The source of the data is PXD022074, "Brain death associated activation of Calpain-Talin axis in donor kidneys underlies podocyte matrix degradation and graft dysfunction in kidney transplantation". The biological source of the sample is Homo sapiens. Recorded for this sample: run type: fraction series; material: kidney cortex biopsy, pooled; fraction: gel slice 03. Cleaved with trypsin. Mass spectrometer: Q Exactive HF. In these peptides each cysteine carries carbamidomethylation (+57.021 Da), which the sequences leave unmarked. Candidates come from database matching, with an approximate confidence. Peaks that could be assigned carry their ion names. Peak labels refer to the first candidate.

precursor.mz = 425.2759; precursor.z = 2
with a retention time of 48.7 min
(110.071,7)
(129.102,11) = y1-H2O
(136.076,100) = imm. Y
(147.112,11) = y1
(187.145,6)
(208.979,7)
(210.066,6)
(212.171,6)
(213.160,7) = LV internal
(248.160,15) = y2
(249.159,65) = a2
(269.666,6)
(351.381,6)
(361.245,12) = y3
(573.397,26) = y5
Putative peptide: YLLVLTK (80%) / YLIVITK (20%)
The sequence fits with Ile and with Leu.
Precursor neutral mass: 848.537 Da